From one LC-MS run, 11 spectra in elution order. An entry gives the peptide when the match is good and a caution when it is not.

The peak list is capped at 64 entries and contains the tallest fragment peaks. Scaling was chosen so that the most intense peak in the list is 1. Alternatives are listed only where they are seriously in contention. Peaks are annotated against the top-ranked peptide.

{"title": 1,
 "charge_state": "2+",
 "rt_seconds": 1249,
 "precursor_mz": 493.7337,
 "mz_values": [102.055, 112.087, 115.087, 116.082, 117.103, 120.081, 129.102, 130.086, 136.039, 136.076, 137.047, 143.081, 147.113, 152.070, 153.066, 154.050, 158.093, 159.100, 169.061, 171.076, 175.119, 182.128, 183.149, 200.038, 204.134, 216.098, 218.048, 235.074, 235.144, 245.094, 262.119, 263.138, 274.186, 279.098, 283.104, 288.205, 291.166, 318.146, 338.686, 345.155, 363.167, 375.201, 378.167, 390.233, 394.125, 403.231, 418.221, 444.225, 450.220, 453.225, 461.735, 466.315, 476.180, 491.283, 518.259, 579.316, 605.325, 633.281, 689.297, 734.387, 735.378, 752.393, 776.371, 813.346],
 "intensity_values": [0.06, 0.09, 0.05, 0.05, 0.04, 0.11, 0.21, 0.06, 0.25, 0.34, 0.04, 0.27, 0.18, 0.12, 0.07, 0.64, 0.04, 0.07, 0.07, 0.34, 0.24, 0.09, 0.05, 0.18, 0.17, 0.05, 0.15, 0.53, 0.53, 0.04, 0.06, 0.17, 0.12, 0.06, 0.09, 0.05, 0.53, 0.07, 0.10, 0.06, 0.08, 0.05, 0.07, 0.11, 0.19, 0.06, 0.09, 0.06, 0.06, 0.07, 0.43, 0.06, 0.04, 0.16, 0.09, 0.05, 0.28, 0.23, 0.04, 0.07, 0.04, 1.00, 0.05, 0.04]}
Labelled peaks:
147.11,y1
204.13,y2
291.17,y3
390.23,y4
491.28,y5
605.33,y6
752.39,y7
450.22,y8^2
235.07,b2
129.10,y1-H2O
130.09,y1-NH3
734.39,y7-H2O
418.22,y8-CH4SO^2
171.08,b2-CH4SO
318.15,b3-CH4SO
461.74,p-CH4SO^2
345.16,internal-FNT-H2O
363.17,internal-FNT
120.08,immonium F
Match: SM[+15.9949]FNTVSGK
Match probability: 0.99

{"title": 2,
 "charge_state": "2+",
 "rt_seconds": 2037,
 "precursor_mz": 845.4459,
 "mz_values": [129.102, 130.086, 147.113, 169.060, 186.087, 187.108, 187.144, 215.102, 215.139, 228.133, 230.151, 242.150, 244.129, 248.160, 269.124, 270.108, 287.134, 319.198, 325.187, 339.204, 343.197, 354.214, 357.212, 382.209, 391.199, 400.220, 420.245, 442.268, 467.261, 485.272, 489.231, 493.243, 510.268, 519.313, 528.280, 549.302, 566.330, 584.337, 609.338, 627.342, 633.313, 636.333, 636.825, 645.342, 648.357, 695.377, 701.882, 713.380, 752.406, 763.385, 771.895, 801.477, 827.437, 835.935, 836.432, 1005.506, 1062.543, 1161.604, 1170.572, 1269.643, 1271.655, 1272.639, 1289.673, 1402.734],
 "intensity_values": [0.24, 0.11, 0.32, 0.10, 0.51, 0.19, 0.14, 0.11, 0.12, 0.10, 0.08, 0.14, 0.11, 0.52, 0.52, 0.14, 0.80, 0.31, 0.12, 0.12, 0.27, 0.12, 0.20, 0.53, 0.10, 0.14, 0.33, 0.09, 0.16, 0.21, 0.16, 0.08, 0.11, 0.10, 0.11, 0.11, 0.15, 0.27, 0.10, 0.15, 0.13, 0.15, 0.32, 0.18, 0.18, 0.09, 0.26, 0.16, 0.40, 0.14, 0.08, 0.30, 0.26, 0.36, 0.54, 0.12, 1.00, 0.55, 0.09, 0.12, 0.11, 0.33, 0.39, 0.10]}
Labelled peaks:
147.11,y1
248.16,y2
319.20,y3
420.25,y4
519.31,y5
648.36,y6
763.39,y7
1062.54,y10
1161.60,y11
1289.67,y12
645.34,y12^2
701.88,y13^2
752.41,y14^2
186.09,b2
287.13,b3
400.22,b4
528.28,b5
627.34,b6
1170.57,b11
1269.64,b12
771.90,b15^2
129.10,y1-H2O
130.09,y1-NH3
230.15,y2-H2O
1271.66,y12-H2O
1272.64,y12-NH3
636.33,y12-H2O^2
636.83,y12-NH3^2
169.06,b2-NH3
269.12,b3-H2O
270.11,b3-NH3
382.21,b4-H2O
510.27,b5-H2O
609.34,b6-H2O
835.94,p-H2O^2
836.43,p-NH3^2
187.14,internal-TI-CO
215.14,internal-TI
228.13,internal-QV
242.15,internal-IQ
244.13,internal-KD
325.19,internal-QTI-H2O
343.20,internal-QTI
442.27,internal-TIQV
Match: GQTIQVGNKDEVTATK with an M+1 precursor
Match probability: 0.99

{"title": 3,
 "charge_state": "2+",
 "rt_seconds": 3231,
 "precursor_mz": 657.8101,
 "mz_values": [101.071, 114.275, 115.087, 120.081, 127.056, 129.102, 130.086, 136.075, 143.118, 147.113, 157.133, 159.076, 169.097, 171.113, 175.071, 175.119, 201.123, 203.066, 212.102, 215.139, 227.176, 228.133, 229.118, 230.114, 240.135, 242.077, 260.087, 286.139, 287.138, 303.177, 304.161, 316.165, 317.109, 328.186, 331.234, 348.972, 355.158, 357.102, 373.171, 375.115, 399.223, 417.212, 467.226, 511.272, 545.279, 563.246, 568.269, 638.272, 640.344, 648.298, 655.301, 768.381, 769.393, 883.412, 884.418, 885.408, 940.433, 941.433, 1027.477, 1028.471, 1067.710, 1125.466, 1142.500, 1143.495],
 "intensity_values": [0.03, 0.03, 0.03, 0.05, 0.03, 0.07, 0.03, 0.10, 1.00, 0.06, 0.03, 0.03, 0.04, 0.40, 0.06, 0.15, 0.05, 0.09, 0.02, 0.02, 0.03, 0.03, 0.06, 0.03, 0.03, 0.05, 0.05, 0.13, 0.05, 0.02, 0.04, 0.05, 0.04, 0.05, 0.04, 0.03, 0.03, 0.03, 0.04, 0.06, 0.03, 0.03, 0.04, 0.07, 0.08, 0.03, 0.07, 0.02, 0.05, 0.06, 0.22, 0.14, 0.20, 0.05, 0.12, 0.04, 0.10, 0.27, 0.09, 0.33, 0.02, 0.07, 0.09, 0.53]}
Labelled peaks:
175.12,y1
304.16,y2
467.23,y3
568.27,y4
655.30,y5
768.38,y6
883.41,y7
940.43,y8
1027.48,y9
1142.50,y10
171.11,b2
286.14,b3
373.17,b4
287.14,y2-NH3
638.27,y5-NH3
1125.47,y10-NH3
563.25,y10-NH3^2
355.16,b4-H2O
143.12,a2
648.30,p-NH3^2
175.07,internal-DS-CO
201.12,internal-LS
203.07,internal-DS
229.12,internal-ID
242.08,internal-DSG-H2O
260.09,internal-DSG
375.12,internal-DSGD
136.08,immonium Y
884.42,y7 iso1
941.43,y8 iso1
1028.47,y9 iso1
1143.50,y10 iso1
Match: GIDSGDLSTYER with an M+2 precursor
Match probability: 0.99

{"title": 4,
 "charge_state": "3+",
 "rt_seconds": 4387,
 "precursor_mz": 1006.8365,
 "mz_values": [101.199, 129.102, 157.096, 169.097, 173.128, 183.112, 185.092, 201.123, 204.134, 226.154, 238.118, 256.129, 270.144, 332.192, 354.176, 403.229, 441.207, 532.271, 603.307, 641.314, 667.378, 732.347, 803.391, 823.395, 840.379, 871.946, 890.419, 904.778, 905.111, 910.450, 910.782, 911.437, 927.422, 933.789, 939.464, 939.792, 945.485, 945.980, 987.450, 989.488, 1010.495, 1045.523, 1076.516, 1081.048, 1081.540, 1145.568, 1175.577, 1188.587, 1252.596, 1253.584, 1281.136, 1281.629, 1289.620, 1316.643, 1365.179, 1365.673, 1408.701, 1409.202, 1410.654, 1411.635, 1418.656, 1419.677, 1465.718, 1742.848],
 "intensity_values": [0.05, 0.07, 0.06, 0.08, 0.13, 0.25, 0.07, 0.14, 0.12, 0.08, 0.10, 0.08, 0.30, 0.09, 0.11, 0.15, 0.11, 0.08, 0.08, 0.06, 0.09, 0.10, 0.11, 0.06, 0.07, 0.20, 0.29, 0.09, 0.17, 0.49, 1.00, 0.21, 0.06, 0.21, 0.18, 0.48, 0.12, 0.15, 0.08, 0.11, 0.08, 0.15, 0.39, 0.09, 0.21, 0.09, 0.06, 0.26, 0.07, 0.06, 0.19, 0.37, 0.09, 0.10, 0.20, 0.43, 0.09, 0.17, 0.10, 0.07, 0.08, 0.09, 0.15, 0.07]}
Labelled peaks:
204.13,y2
332.19,y3
403.23,y4
532.27,y5
603.31,y6
732.35,y7
803.39,y8
890.42,y9
989.49,y10
1076.52,y11
1175.58,y12
1289.62,y13
1418.66,y14
871.95,y17^2
945.49,y18^2
1045.52,y20^2
1081.05,y21^2
1188.59,y23^2
1252.60,y24^2
1281.14,y25^2
1316.64,y26^2
1365.18,y27^2
910.45,y27^3
1408.70,y28^2
939.46,y28^3
201.12,b2
641.31,b7
129.10,y1-H2O
183.11,b2-H2O
270.14,b3-H2O
173.13,a2
157.10,internal-SP-CO
169.10,internal-PA
185.09,internal-SP
226.15,internal-PK
238.12,internal-SPA-H2O
256.13,internal-SPA
354.18,internal-PAGQ
441.21,internal-PAGQS
667.38,internal-PKVENV
910.78,y27^3 iso1
939.79,y28^3 iso1
945.98,y18^2 iso1
1081.54,y21^2 iso1
1281.63,y25^2 iso1
1365.67,y27^2 iso1
1409.20,y28^2 iso1
Match: VTSPAGQSQAAEFPKVENVSVSAEAEAQGK with an M+2 precursor
Match probability: 0.99

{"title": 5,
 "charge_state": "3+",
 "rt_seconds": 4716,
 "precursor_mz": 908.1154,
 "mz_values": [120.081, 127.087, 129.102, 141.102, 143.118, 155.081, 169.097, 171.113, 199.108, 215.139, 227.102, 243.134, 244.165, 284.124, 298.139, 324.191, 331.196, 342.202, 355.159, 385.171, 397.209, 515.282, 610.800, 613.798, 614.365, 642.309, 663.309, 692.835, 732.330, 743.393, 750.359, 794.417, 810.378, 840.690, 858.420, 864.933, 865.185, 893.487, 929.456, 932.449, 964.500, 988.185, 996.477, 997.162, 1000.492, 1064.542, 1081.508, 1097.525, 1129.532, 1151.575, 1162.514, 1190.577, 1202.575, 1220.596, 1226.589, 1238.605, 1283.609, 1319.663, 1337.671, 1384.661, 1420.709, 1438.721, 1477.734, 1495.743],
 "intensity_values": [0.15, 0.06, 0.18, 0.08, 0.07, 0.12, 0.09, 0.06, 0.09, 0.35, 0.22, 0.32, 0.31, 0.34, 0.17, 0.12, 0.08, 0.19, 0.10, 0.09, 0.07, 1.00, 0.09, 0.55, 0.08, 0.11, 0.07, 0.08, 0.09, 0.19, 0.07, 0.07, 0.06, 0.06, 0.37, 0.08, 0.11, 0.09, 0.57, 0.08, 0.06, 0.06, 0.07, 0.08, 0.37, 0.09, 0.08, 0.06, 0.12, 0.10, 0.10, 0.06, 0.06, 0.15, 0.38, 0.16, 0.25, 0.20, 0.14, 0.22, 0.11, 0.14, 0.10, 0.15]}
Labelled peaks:
244.17,y2
331.20,y3
515.28,y5
743.39,y7
858.42,y8
929.46,y9
1000.49,y10
1129.53,y11
1226.59,y12
613.80,y12^2
1283.61,y13
642.31,y13^2
1384.66,y14
692.84,y14^2
1190.58,y23^2
243.13,b2
342.20,b3
794.42,b7
893.49,b8
1151.58,b10
1238.61,b11
1337.67,b12
1438.72,b13
1495.74,b14
129.10,y1-H2O
324.19,b3-H2O
1220.60,b11-H2O
610.80,b11-H2O^2
1319.66,b12-H2O
1420.71,b13-H2O
1477.73,b14-H2O
215.14,a2
127.09,internal-GP-CO
141.10,internal-PA-CO
155.08,internal-GP
169.10,internal-PA
199.11,internal-PE-CO
227.10,internal-PE
284.12,internal-GPE
298.14,internal-PEA
355.16,internal-GPEA
385.17,internal-TGPE
663.31,internal-PAHVEE
120.08,immonium F
Match: EIVFPAHVEESVTGPEAADEVPSSPK with an M+1 precursor
Match probability: 0.99

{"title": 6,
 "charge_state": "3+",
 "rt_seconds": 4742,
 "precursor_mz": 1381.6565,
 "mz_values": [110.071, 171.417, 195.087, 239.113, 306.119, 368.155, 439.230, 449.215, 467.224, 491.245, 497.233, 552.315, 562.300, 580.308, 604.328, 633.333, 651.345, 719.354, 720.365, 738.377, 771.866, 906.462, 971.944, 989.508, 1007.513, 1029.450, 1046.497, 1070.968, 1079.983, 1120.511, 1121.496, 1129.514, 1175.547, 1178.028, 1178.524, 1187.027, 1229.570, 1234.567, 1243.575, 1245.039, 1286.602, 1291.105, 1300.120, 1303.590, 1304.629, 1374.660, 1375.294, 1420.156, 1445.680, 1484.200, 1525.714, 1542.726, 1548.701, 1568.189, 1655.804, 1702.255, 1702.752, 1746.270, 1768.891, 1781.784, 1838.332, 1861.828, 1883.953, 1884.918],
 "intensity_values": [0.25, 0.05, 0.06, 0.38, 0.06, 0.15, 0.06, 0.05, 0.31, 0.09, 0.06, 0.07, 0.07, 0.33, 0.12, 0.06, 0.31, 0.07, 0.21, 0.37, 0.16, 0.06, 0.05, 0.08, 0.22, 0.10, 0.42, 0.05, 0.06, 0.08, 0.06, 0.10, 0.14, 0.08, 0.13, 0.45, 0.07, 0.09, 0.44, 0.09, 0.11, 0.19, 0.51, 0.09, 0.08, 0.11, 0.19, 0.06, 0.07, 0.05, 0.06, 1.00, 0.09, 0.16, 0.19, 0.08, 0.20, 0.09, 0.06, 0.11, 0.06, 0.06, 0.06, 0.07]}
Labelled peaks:
491.25,y4
604.33,y5
719.35,y6
1046.50,y9
1175.55,y10
1303.59,y11
1445.68,y13
1542.73,y14
771.87,y14^2
1655.80,y15
1768.89,y16
1286.60,y23^2
239.11,b2
368.16,b3
467.22,b4
580.31,b5
651.35,b6
738.38,b7
906.46,b9
1007.51,b10
1304.63,b13
971.94,b18^2
1029.45,b19^2
1079.98,b20^2
1129.51,b21^2
1187.03,b22^2
1243.58,b23^2
1300.12,b24^2
1525.71,y14-NH3
449.22,b4-H2O
562.30,b5-H2O
633.33,b6-H2O
720.37,b7-H2O
989.51,b10-H2O
1070.97,b20-H2O^2
1120.51,b21-H2O^2
1178.03,b22-H2O^2
1178.52,b22-NH3^2
1234.57,b23-H2O^2
1291.11,b24-H2O^2
439.23,a4
552.32,a5
1375.29,p-NH3^3
497.23,internal-PAAQE
110.07,immonium H
Match: HTEVIASPATPAEQHDEEDTVDILPAAQEPTEDLTQDK with an M+2 precursor
Match probability: 0.99

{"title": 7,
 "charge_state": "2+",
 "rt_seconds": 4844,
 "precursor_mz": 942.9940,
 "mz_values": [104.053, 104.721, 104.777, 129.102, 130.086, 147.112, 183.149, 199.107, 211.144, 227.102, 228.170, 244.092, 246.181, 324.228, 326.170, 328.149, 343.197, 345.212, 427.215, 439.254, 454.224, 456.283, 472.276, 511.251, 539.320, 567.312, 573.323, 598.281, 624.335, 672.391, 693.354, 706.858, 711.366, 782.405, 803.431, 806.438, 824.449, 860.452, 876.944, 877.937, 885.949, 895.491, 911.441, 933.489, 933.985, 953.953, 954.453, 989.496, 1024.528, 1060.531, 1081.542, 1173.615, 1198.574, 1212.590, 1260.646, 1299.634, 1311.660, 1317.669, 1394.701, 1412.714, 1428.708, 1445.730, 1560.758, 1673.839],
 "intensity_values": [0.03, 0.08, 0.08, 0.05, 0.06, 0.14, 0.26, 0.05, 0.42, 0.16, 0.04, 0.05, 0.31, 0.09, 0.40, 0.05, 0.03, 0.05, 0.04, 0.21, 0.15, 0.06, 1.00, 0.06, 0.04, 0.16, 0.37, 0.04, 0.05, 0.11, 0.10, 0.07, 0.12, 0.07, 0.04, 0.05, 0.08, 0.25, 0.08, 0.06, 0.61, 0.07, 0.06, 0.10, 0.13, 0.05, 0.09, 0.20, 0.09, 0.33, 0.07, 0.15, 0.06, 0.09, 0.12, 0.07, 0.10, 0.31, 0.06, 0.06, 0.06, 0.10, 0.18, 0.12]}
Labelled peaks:
147.11,y1
246.18,y2
472.28,y4
573.32,y5
672.39,y6
803.43,y7
860.45,y8
989.50,y9
1060.53,y10
1173.62,y11
1260.65,y12
1317.67,y13
1445.73,y14
1560.76,y15
1673.84,y16
885.95,y17^2
211.14,b2
324.23,b3
439.25,b4
567.31,b5
624.34,b6
711.37,b7
824.45,b8
895.49,b9
1024.53,b10
1081.54,b11
1212.59,b12
1311.66,b13
1412.71,b14
129.10,y1-H2O
130.09,y1-NH3
228.17,y2-H2O
1428.71,y14-NH3
876.94,y17-H2O^2
693.35,b7-H2O
806.44,b8-H2O
1394.70,b14-H2O
183.15,a2
539.32,a5
933.49,p-H2O^2
933.99,p-NH3^2
199.11,internal-TP
227.10,internal-PE
244.09,internal-DQ
326.17,internal-PLD
328.15,internal-TPE
427.22,internal-VTPE
511.25,internal-PLDQG
598.28,internal-PLDQGS
104.05,immonium M
Match: IPLDQGSLAEGMVTPEVK with an M+1 precursor
Match probability: 0.99

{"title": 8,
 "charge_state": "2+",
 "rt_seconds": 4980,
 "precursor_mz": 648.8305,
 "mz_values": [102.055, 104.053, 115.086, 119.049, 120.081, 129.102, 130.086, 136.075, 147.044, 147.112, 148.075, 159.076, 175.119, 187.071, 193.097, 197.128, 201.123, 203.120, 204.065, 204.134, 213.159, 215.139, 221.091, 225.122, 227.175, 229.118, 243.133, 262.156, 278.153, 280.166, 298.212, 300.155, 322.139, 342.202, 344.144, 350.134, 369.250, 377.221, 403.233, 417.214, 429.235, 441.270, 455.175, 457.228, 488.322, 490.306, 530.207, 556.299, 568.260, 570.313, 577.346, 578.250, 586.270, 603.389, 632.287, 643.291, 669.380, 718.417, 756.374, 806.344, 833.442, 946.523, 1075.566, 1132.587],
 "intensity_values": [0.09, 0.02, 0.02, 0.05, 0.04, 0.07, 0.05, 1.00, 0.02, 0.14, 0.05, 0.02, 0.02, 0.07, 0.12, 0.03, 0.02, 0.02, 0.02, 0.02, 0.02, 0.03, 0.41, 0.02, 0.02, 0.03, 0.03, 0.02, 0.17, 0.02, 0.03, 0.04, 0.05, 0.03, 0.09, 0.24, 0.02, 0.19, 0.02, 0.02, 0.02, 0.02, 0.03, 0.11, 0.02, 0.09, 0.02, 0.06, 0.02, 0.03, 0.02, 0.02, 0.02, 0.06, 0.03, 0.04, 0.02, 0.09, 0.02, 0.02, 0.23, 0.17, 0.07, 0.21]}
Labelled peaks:
147.11,y1
278.15,y2
377.22,y3
490.31,y4
603.39,y5
718.42,y6
833.44,y7
946.52,y8
1075.57,y9
1132.59,y10
221.09,b2
350.13,b3
578.25,b5
129.10,y1-H2O
130.09,y1-NH3
193.10,a2
322.14,a3
159.08,internal-GE-CO
187.07,internal-GE
201.12,internal-LD-CO
213.16,internal-IV
215.14,internal-EL-CO
225.12,internal-EL-H2O
227.18,internal-II
229.12,internal-LD
243.13,internal-EL
300.16,internal-GEL
342.20,internal-DII
344.14,internal-LDD
441.27,internal-DIIV
457.23,internal-LDDI
102.06,immonium E
104.05,immonium M
136.08,immonium Y
Match: YGELDDIIVMK with an M+1 precursor
Match probability: 0.99

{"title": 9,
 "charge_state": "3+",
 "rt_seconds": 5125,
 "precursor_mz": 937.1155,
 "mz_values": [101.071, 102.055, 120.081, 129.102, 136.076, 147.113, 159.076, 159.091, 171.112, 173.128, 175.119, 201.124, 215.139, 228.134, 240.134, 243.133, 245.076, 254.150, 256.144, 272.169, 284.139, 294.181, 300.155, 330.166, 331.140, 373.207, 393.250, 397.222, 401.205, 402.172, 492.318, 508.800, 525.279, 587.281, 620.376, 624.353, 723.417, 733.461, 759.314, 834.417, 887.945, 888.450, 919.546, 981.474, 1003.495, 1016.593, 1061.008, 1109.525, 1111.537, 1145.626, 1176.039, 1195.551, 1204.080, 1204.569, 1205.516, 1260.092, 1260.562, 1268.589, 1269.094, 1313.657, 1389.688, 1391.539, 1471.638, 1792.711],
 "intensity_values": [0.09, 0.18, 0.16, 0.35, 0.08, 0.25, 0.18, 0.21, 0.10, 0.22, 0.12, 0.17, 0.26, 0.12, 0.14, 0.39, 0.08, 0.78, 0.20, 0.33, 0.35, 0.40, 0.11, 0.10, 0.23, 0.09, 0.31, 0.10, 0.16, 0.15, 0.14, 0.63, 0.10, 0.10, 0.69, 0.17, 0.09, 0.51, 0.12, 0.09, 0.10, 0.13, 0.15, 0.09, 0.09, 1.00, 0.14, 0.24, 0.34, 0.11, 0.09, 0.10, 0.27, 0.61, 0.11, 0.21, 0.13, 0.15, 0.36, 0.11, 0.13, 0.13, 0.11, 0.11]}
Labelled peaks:
147.11,y1
294.18,y2
393.25,y3
492.32,y4
620.38,y6
733.46,y7
919.55,y8
1016.59,y9
508.80,y9^2
1145.63,y10
1389.69,y12
888.45,y15^2
1003.50,y17^2
1061.01,y18^2
1111.54,y19^2
1176.04,y20^2
1204.57,y21^2
1269.09,y22^2
159.08,b2
401.21,b4
1792.71,b16
129.10,y1-H2O
1195.55,y21-H2O^2
1260.09,y22-H2O^2
1260.56,y22-NH3^2
254.15,b3-H2O
759.31,b14-NH3^2
373.21,a4
171.11,internal-LG
173.13,internal-SI-CO
201.12,internal-SI
215.14,internal-IE-CO
228.13,internal-GAV
243.13,internal-IE
245.08,internal-ED
256.14,internal-PW-CO
284.14,internal-PW
300.16,internal-IEG
330.17,internal-SIE
397.22,internal-PWL
525.28,internal-PWLGA
624.35,internal-PWLGAV
102.06,immonium E
120.08,immonium F
159.09,immonium W
Match: ASIEGETDTEKQ[+0.9840]EDEEPWLGAVVFK with an M+1 precursor
Match probability: 0.85

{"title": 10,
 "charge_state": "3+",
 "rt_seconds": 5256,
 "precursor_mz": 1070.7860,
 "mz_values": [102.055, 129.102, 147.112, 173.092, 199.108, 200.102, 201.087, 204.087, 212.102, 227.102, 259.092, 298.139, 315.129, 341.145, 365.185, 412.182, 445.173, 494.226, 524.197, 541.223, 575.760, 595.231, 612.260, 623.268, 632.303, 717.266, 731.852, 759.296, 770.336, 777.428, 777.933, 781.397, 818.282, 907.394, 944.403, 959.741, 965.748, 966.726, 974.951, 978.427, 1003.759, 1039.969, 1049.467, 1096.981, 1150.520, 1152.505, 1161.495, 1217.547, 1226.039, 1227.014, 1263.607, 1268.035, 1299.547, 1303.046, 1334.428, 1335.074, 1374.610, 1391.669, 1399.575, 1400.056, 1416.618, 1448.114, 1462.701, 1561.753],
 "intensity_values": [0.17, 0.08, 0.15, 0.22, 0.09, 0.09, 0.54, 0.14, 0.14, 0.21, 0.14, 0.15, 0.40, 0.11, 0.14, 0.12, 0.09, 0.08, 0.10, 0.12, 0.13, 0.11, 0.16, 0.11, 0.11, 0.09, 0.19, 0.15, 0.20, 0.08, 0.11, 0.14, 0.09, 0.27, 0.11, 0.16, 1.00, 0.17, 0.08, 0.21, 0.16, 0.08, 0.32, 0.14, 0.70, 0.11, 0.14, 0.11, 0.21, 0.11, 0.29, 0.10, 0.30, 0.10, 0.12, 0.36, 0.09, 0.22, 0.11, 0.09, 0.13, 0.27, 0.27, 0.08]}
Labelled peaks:
147.11,y1
365.19,y3
494.23,y4
623.27,y5
770.34,y6
907.39,y7
978.43,y8
1049.47,y9
1150.52,y10
575.76,y10^2
1263.61,y11
632.30,y11^2
1391.67,y12
1462.70,y13
731.85,y13^2
1561.75,y14
781.40,y14^2
974.95,y17^2
1096.98,y19^2
1161.50,y20^2
1226.04,y21^2
1299.55,y22^2
1335.07,y23^2
1399.58,y24^2
1448.11,y25^2
965.75,y25^3
1003.76,y26^3
201.09,b2
315.13,b3
412.18,b4
541.22,b5
612.26,b6
759.30,b7
129.10,y1-H2O
1152.51,y20-H2O^2
524.20,b5-NH3
595.23,b6-NH3
173.09,a2
199.11,internal-PE-CO
200.10,internal-AQ
212.10,internal-NP
227.10,internal-PE
259.09,internal-EE
298.14,internal-PEA
341.15,internal-ENP
445.17,internal-PEAM[+15.9949]
102.06,immonium E
Match: AENPEAM[+15.9949]EEDEEEEVAQITAAHFEESMK with an M+1 precursor
Match probability: 0.99

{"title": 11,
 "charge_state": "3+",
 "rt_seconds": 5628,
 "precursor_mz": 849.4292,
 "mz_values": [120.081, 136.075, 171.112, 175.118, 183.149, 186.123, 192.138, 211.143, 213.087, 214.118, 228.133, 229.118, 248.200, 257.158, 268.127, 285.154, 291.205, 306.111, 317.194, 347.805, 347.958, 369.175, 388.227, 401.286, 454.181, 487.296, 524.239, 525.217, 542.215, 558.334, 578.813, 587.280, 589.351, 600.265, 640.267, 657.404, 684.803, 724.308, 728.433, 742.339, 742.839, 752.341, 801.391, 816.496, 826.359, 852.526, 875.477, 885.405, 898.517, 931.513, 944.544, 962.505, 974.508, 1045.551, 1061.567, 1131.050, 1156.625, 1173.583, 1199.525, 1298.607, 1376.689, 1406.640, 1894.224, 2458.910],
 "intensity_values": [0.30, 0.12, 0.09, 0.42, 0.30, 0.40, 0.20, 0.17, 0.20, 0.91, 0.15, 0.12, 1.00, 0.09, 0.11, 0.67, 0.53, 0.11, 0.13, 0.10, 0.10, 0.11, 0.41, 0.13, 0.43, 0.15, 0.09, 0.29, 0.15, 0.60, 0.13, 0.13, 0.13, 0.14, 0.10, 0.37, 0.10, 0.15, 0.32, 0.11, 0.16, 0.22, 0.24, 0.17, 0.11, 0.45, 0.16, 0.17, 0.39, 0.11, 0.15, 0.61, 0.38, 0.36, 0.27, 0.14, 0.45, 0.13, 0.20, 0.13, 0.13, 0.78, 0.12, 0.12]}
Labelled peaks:
175.12,y1
317.19,y3
388.23,y4
487.30,y5
558.33,y6
657.40,y7
728.43,y8
875.48,y9
962.51,y10
1061.57,y11
214.12,b2
285.15,b3
826.36,b9
1298.61,b13
268.13,b3-NH3
186.12,a2
257.16,a3
306.11,internal-SM[+15.9949]A
542.22,internal-PSEGGN
587.28,internal-PFVEN
120.08,immonium F
Match: NVAPSEGGNPFVENAVSM[+15.9949]AVAVAAAR with an M+2 precursor
Match probability: 0.75
Also possible: NVAPSEGGNPFVEN[+0.9840]AVSM[+15.9949]AVAVAAAR with an M+1 precursor - 0.10

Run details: The analysed material came from Marchantia polymorpha. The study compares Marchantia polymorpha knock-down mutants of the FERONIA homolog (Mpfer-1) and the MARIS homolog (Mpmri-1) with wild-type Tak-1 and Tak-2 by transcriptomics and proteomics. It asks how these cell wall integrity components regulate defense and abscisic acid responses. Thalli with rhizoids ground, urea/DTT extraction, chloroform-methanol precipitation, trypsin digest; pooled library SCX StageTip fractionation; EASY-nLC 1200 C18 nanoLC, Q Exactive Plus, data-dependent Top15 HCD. Sample conditions: run type: fraction series; material: thallus with rhizoids; pooled conditions: Tak-1, Tak-2, Mpfer-1, Mpmri-1; extract: strong cation exchange fractionation; fraction: SCX fraction 5. The protease used was trypsin. How were the spectra acquired? On Q Exactive Plus, using HCD.